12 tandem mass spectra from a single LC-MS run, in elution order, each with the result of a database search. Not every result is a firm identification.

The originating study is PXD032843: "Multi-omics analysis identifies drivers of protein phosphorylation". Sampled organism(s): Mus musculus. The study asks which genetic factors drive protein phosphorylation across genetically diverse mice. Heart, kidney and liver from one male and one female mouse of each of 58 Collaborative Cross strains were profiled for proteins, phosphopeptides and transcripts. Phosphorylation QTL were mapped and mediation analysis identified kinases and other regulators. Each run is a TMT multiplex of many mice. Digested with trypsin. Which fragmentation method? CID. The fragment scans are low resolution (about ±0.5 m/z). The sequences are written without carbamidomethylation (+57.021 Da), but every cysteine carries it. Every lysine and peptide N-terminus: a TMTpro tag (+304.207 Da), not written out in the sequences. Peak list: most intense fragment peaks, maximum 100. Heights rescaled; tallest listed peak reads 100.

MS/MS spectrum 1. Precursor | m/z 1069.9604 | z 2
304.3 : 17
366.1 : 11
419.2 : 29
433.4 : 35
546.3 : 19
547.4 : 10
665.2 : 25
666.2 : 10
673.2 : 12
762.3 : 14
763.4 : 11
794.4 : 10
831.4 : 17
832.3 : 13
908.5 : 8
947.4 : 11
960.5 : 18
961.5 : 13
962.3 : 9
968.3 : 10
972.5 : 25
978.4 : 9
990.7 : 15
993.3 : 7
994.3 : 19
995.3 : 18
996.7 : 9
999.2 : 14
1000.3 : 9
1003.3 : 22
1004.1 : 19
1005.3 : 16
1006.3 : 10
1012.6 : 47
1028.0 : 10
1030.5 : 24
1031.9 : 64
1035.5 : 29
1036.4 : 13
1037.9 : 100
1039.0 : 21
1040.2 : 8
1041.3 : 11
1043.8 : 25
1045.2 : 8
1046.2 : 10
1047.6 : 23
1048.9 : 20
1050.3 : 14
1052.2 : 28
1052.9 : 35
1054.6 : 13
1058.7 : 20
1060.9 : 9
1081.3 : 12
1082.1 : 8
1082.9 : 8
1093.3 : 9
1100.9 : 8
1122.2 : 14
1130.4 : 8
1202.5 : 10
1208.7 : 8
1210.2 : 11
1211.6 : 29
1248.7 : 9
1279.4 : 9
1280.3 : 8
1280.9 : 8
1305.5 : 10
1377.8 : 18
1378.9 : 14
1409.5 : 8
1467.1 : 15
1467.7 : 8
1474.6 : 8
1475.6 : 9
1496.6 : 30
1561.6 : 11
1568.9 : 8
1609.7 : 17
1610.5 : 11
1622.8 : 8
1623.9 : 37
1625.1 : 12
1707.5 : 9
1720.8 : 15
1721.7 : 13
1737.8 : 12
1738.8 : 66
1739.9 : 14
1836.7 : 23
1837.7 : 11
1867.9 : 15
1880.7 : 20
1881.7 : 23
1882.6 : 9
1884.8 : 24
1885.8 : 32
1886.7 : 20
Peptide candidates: {"QLSESES[Phospho]SLEMDDER": "65%", "QLSES[Phospho]ESSLEMDDER": "10%", "QLSESESS[Phospho]LEMDDER": "10%"}
Too few site-determining ions to place the modification firmly.
Protein: Coiled-coil domain-containing protein 6 (Ccdc6, D3YZP9)
Protein's organism: Mus musculus
Explained peaks, taking the likeliest candidate: 304.3 = y2 | 419.2 = y3 | 433.4 = b1 | 546.3 = b2 | 665.2 = y5 | 666.2 = y5+i | 762.3 = b4 | 794.4 = y6 | 831.4 = b5-H2O | 960.5 = b6-H2O | 978.4 = b6 | 994.3 = y8 | 1047.6 = b7-H3PO4 | 1060.9 = prec-H2O^2 | 1279.4 = y11-H3PO4 | 1280.3 = y11-H3PO4+i | 1474.6 = b10 | 1622.8 = b12-H3PO4 | 1720.8 = b12 | 1721.7 = b12+i | 1737.8 = b13-H3PO4

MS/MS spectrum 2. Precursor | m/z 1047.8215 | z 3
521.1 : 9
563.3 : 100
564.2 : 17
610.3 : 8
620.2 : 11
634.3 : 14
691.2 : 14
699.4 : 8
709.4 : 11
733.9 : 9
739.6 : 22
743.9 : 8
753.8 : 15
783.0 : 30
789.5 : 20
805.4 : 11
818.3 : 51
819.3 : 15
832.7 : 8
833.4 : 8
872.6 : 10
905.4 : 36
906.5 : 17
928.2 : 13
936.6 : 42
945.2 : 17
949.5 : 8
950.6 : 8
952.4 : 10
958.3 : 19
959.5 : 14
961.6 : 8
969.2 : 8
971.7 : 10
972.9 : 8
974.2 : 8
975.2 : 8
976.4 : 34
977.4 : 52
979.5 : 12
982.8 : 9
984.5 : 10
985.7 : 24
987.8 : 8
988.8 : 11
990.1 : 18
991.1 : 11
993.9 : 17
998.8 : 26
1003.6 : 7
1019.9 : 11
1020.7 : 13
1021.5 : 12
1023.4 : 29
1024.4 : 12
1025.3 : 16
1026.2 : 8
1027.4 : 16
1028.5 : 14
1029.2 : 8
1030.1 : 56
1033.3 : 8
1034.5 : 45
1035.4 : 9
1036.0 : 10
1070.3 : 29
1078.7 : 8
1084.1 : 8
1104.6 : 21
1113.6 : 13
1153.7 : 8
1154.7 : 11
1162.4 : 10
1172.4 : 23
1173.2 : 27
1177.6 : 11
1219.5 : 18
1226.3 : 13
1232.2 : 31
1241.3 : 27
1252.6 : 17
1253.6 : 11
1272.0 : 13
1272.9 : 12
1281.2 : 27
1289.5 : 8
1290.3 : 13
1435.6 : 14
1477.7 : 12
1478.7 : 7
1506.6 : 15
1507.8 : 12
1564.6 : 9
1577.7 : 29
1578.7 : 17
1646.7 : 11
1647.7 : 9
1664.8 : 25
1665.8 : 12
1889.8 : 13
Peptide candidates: {"DEAANTAGGGASEAASPQPVAS[Phospho]PSAPGFSR": "95%", "DEAANTAGGGASEAAS[Phospho]PQPVASPSAPGFSR": "5%"}
Too few site-determining ions to place the modification firmly.
Chemical formula: C122[13C]7H203N36[15N]2O51P
Precursor error: +1.7 ppm
Protein: Kelch domain-containing protein 7A (Klhdc7a, A2APT9)
Protein's organism: Mus musculus
Explained peaks, taking the likeliest candidate: 563.3 = y5 | 564.2 = y5+i | 610.3 = b11^2 | 620.2 = b3 | 634.3 = y6 | 691.2 = b4 or y13^2 | 733.9 = y15-H3PO4^2 | 739.6 = y14^2 | 783.0 = y15^2 | 789.5 = b15^2 | 805.4 = b5 | 818.3 = y8 or y16^2 | 832.7 = b16^2 | 872.6 = b17-H2O^2 | 936.6 = b18-H2O^2 | 977.4 = b7 | 993.9 = b19^2 | 1034.5 = b8 | 1035.4 = b8+i | 1113.6 = b22-H3PO4^2 | 1153.7 = b22-H2O^2 | 1154.7 = y12-H3PO4 | 1162.4 = b22^2 or b23-H3PO4^2 | 1219.5 = b11 | 1226.3 = y26^2 | 1241.3 = b25-H3PO4^2 | 1252.6 = y12 | 1253.6 = y12+i | 1281.2 = b25-H2O^2 | 1290.3 = b25^2 | 1435.6 = b13 | 1477.7 = y14 | 1478.7 = y14+i | 1506.6 = b14 | 1507.8 = b14+i | 1564.6 = y15 | 1577.7 = b15 | 1578.7 = b15+i | 1664.8 = b16 | 1665.8 = b16+i | 1889.8 = b18

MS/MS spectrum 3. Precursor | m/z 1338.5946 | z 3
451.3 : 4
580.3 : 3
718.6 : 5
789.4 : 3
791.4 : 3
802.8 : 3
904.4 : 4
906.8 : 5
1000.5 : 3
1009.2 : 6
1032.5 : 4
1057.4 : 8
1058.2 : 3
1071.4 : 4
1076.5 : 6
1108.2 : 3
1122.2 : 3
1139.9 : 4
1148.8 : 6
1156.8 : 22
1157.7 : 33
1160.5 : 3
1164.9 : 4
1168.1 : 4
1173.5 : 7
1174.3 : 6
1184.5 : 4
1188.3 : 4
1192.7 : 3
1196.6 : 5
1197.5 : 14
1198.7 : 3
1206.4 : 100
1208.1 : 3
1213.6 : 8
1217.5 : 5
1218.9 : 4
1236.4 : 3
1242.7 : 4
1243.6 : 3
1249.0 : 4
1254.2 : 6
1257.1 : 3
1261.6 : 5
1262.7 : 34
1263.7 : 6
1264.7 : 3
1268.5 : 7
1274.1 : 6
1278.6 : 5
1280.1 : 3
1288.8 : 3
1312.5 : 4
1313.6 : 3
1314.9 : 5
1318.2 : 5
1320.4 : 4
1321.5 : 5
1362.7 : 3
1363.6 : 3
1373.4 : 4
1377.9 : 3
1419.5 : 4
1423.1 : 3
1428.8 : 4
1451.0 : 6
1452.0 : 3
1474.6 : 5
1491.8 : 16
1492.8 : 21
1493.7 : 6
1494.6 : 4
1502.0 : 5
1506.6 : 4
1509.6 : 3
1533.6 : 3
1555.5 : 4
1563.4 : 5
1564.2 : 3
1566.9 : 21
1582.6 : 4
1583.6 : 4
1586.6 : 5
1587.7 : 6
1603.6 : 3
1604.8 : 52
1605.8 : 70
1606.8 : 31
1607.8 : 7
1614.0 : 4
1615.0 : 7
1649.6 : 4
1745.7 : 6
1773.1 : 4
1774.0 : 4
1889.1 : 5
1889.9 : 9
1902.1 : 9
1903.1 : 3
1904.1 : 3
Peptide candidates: {"QADVADQQTTELPAENGETENQS[Phospho]PAS[Phospho]EEEK": "80%", "QADVADQQTTELPAENGET[Phospho]ENQSPAS[Phospho]EEEK": "10%", "QADVADQQTTELPAENGET[Phospho]ENQS[Phospho]PASEEEK": "5%"}
Too few site-determining ions to place the modification firmly.
Protein: Non-histone chromosomal protein HMG-14 (Hmgn1, P18608)
Protein's organism: Mus musculus
Explained peaks, taking the likeliest candidate: 451.3 = y1 | 580.3 = y2 | 789.4 = b5 | 904.4 = b6 | 1032.5 = b7 | 1076.5 = y6 | 1156.8 = y18-H3PO4^2 or y17^2 | 1160.5 = b8 | 1173.5 = y7 | 1174.3 = y7+i | 1261.6 = b9 | 1362.7 = b10 | 1363.6 = b10+i | 1491.8 = b11 or y23^2 | 1506.6 = y24-H3PO4^2 | 1582.6 = y10 | 1583.6 = y10+i | 1604.8 = b12 | 1902.1 = b15 | 1903.1 = b15+i

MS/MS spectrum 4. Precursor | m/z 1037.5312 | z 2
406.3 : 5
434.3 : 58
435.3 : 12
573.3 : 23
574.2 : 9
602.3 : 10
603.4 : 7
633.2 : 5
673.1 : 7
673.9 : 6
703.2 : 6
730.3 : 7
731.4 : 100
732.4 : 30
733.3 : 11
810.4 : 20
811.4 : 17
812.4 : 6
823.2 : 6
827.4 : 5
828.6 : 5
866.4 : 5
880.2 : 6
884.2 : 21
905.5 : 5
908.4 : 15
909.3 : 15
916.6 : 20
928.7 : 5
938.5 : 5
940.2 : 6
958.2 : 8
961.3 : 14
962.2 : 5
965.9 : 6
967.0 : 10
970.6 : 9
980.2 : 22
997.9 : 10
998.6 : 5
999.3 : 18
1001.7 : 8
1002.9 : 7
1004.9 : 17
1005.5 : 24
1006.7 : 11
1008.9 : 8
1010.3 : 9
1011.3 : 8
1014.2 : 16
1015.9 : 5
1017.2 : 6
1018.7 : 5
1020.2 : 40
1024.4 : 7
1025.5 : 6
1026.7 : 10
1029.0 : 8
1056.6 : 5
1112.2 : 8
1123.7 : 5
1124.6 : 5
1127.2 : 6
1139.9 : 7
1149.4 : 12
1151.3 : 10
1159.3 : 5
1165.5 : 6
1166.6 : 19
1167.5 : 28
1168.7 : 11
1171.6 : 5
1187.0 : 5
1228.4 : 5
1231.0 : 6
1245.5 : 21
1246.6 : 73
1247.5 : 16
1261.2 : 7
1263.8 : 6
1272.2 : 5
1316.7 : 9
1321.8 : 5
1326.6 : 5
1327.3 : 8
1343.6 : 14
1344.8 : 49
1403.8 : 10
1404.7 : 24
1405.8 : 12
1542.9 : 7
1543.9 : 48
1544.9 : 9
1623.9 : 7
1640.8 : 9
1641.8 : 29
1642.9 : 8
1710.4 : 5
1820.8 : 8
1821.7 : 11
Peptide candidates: {"EPAEPPLQPAS[Phospho]PTLSR": "95%"}
Chemical formula: C82[13C]7H146N21[15N]2O31P
Precursor error: +0.5 ppm
Protein: Serine/threonine-protein kinase WNK4 (Wnk4, Q80UE6)
Protein's organism: Mus musculus
Explained peaks: 406.3 = a1 | 434.3 = b1 | 435.3 = b1+i | 573.3 = y5 | 574.2 = y5+i | 602.3 = b3 | 731.4 = b4 | 732.4 = b4+i | 810.4 = b5-H2O or y8-H3PO4 | 811.4 = y7 | 812.4 = y7+i | 908.4 = y8 | 938.5 = y9-H3PO4 | 1166.6 = b8 | 1246.6 = y11 | 1247.5 = y11+i | 1263.8 = b9 | 1316.7 = b10-H2O | 1326.6 = y12-NH3 | 1343.6 = y12 | 1403.8 = b11-H3PO4 | 1542.9 = y15-H3PO4 | 1543.9 = y14 | 1544.9 = y14+i | 1640.8 = y15

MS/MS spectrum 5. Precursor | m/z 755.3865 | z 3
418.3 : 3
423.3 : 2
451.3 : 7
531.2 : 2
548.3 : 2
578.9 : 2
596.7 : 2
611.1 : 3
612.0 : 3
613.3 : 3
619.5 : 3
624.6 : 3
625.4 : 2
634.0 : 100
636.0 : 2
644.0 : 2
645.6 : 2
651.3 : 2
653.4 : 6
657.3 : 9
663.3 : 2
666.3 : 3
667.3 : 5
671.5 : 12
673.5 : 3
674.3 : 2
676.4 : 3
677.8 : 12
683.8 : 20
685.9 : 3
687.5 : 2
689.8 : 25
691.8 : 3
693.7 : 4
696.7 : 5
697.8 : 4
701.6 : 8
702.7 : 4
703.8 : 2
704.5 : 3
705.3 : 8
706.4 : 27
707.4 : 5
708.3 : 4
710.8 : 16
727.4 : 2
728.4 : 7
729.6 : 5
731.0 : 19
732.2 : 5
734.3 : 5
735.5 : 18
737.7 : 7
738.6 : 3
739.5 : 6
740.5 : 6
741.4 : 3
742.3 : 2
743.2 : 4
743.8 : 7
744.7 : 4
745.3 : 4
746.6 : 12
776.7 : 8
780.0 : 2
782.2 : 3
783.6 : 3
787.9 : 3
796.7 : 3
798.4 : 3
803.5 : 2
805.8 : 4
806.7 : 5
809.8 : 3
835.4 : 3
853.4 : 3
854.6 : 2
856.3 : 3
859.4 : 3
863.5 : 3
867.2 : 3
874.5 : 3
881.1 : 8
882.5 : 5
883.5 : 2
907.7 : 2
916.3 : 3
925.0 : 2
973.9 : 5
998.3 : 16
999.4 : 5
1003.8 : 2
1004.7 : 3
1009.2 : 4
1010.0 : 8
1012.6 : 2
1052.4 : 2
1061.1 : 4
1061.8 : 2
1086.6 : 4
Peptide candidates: unassigned

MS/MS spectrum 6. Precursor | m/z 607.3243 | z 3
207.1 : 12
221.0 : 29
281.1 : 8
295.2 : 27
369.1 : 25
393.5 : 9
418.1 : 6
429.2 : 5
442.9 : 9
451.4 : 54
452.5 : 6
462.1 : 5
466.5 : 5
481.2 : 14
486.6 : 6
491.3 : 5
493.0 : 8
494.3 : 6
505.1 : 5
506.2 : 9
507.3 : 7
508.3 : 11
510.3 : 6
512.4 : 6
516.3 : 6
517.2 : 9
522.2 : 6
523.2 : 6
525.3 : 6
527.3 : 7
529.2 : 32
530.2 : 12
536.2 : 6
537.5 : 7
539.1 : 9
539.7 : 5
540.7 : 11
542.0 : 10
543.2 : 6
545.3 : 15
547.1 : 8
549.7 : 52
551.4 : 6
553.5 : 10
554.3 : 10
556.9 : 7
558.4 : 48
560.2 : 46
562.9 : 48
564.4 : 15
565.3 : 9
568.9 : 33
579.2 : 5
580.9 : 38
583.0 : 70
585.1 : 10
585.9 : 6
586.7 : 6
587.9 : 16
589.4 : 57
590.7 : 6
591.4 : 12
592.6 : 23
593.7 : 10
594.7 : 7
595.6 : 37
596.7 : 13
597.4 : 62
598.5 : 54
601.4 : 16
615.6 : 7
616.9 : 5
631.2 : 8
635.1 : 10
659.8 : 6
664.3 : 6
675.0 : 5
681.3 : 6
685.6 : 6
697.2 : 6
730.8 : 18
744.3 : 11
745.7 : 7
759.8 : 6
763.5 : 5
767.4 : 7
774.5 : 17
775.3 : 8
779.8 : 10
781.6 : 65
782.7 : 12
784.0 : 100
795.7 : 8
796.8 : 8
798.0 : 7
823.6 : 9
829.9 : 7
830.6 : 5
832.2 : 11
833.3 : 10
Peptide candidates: unassigned

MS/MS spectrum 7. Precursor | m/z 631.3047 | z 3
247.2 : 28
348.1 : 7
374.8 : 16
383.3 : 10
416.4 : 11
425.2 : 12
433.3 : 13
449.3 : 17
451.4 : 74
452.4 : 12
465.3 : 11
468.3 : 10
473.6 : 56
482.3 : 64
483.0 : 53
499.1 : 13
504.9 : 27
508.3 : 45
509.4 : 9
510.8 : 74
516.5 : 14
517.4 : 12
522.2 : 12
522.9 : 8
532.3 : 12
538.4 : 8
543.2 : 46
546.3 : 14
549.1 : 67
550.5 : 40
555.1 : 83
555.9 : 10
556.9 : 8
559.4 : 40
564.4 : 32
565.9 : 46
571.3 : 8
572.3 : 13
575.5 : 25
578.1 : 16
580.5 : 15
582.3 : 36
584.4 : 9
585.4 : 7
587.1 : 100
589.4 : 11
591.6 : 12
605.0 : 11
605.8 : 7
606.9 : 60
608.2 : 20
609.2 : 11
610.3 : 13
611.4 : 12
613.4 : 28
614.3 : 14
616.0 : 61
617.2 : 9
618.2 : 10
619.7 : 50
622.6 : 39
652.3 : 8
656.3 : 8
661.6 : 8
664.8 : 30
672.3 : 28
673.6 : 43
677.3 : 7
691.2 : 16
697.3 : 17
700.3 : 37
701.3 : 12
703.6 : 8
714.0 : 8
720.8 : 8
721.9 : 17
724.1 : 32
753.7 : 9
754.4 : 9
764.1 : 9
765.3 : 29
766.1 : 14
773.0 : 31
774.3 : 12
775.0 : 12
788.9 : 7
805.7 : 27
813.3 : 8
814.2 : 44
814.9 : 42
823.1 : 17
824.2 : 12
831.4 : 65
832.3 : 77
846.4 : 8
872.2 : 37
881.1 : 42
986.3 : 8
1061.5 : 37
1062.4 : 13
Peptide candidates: {"NLS[Phospho]FTNPGLDTTDL": "80%", "NLSFT[Phospho]NPGLDTTDL": "10%"}
Too few site-determining ions to place the modification firmly.
Protein: Cadherin-related family member 2 (Cdhr2, E9Q7P9)
Protein's organism: Mus musculus
Explained peaks, taking the likeliest candidate: 247.2 = y2 | 348.1 = y3 | 449.3 = y4 | 532.3 = b2 | 546.3 = y5-H2O | 559.4 = b8-H3PO4^2 | 564.4 = y5 | 608.2 = b8^2 | 616.0 = b9-H3PO4^2 | 664.8 = b9^2 | 673.6 = b10-H3PO4^2 | 677.3 = y6 | 724.1 = b11-H3PO4^2 | 773.0 = b11^2 | 831.4 = y8 | 846.4 = b4 | 881.1 = b13^2 | 1061.5 = b6 | 1062.4 = b6+i

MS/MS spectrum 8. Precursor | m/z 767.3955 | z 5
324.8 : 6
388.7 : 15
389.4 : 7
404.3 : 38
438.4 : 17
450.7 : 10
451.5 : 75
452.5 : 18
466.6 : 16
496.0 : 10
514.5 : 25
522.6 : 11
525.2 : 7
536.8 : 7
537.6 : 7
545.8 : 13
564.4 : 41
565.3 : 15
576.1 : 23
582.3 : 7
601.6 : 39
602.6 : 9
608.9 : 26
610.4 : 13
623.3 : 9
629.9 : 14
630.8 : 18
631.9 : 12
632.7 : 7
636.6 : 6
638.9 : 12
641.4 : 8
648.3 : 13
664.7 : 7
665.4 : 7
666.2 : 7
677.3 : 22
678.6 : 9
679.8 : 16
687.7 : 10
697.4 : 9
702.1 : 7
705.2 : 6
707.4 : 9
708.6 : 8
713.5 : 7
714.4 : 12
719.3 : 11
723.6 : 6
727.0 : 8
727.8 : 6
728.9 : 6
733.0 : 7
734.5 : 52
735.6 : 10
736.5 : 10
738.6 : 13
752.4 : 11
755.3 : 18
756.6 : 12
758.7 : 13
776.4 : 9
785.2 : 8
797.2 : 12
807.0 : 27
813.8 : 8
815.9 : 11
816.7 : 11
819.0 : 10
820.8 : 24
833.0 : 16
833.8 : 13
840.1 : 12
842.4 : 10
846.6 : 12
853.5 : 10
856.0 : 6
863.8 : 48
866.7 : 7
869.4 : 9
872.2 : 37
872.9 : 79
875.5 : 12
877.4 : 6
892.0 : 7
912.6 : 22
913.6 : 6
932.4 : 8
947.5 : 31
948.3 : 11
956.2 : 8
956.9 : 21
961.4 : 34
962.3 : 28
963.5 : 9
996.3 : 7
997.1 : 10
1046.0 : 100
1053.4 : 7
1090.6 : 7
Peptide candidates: {"VPM[Oxidation]AGVGGTEGPEQLPAPCPSQTGS[Phospho]PPVGLIK": "65%", "VPM[Oxidation]AGVGGTEGPEQLPAPCPS[Phospho]QTGSPPVGLIK": "20%", "VPM[Oxidation]AGVGGTEGPEQLPAPCPSQT[Phospho]GSPPVGLIK": "10%"}
Too few site-determining ions to place the modification firmly.
Protein: Ataxin-2-like protein (Atxn2l, Q7TQH0)
Protein's organism: Mus musculus
Explained peaks, taking the likeliest candidate: 404.3 = b1 | 451.5 = y1 | 452.5 = y1+i | 514.5 = y7^2 | 564.4 = y2 | 565.3 = y2+i | 648.3 = b3 | 677.3 = y3 or y10^2 | 719.3 = b4 | 734.5 = y4 | 735.6 = y4+i | 776.4 = b5 | 833.0 = y13^2 | 875.5 = b6 | 947.5 = b17-H2O^2 | 961.4 = y15^2 | 997.1 = y16^2 | 1046.0 = y17^2 | 1090.6 = b9

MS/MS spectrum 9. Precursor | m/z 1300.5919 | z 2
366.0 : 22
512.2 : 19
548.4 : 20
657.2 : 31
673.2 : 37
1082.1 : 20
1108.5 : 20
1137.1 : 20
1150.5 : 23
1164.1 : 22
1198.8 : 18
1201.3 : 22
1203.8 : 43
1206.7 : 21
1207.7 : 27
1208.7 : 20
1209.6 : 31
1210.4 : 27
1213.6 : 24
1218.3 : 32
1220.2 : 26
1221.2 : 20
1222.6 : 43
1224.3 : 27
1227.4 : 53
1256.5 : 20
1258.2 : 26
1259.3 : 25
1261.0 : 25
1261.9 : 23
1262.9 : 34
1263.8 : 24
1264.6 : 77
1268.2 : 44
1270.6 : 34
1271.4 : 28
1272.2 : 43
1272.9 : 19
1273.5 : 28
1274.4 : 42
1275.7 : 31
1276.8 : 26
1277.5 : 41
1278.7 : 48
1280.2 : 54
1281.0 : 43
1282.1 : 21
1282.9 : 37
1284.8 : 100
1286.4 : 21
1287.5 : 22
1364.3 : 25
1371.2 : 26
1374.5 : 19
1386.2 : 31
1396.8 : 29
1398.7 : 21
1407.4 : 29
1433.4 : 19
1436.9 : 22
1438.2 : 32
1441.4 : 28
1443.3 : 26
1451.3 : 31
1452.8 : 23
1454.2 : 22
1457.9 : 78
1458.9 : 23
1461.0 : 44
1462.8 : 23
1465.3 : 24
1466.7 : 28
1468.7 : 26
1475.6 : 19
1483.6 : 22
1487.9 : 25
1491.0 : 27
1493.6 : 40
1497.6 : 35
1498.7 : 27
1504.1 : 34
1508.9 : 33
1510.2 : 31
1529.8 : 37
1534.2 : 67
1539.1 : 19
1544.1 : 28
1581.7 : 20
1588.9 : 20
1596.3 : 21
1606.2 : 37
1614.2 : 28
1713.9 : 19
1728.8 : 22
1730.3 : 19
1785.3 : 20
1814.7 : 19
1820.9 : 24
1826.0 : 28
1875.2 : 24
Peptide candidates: not identified

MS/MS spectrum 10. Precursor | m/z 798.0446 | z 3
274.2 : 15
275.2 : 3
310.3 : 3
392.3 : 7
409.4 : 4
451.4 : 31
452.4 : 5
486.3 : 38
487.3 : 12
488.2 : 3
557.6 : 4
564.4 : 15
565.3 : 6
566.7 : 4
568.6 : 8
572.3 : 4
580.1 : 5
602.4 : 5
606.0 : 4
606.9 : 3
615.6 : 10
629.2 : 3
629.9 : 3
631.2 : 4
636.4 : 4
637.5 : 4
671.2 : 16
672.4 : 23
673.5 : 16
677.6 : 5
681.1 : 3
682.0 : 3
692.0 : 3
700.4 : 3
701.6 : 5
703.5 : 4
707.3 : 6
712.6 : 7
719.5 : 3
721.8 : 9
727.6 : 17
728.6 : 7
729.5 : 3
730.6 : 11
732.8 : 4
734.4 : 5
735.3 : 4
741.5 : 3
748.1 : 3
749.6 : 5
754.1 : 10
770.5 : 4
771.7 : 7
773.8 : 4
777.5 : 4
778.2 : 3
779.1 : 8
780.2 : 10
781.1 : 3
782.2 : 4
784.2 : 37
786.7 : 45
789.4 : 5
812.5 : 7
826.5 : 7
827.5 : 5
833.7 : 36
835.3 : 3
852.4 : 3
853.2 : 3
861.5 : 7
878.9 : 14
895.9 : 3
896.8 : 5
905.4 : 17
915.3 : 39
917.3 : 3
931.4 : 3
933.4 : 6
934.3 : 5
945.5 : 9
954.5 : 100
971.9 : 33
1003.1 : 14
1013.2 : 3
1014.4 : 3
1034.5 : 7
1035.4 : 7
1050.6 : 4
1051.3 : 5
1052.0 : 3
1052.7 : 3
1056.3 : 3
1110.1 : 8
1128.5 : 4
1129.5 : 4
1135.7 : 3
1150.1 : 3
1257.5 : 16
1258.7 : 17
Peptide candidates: {"SPLS[Phospho]PFDTETFNWPDVR": "98%"}
Chemical formula: C100[13C]7H156N23[15N]2O35P
Precursor error: +0.5 ppm
Protein: Pleckstrin homology domain-containing family G member 3 (Plekhg3, Q4VAC9)
Protein's organism: Mus musculus
Explained peaks: 274.2 = y2 | 392.3 = b1 | 486.3 = y4 | 487.3 = y4+i | 602.4 = b3 | 615.6 = b8^2 | 672.4 = y5 | 730.6 = b10^2 | 786.7 = y6 | 905.4 = b13-H3PO4^2 | 933.4 = y7 | 1034.5 = y8 | 1128.5 = b7

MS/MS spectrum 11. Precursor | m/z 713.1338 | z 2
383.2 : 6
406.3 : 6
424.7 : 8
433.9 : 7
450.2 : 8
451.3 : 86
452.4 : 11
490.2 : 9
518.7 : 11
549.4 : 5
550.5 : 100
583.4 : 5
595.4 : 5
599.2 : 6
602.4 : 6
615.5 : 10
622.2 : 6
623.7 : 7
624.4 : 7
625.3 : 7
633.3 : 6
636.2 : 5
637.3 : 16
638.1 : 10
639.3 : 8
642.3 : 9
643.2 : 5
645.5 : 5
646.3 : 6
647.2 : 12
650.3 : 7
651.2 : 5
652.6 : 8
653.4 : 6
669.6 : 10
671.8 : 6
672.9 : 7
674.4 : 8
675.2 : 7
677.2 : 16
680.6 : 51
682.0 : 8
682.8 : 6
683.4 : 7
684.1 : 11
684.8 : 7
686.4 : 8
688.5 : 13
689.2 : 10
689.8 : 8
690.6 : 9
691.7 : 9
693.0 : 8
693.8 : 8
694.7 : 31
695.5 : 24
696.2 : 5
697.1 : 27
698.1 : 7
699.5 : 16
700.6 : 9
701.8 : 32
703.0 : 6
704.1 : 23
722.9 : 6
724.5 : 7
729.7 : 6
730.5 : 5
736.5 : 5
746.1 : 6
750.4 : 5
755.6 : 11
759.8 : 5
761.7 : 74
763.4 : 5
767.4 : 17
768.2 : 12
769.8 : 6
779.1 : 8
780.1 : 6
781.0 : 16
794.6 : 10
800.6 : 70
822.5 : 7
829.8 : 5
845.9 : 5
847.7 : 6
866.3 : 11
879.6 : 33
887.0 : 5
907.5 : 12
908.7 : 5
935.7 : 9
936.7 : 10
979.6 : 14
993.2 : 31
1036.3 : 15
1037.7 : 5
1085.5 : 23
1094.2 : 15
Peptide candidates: unassigned

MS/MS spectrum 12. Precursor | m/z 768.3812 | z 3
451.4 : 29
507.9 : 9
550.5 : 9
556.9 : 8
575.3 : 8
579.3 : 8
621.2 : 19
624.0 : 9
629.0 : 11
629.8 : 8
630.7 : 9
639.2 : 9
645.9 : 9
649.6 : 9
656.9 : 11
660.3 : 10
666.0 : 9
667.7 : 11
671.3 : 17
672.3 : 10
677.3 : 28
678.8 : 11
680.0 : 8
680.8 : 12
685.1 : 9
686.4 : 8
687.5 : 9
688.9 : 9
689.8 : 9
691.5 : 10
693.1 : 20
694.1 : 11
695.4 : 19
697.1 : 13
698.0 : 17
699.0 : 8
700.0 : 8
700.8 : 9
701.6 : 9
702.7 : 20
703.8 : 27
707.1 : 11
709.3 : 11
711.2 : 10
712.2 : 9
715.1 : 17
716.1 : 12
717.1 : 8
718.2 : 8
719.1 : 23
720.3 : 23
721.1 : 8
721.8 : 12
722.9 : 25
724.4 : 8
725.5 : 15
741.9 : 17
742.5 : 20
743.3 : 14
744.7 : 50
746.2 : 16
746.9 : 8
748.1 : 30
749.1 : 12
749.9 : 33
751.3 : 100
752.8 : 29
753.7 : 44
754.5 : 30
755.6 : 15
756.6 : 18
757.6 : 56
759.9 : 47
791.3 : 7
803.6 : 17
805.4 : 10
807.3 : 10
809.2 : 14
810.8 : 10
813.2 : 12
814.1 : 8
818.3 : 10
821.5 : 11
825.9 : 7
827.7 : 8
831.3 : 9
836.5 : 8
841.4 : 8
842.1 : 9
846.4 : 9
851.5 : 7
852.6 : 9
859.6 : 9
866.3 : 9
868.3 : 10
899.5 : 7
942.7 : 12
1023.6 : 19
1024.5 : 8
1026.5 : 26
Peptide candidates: no reliable match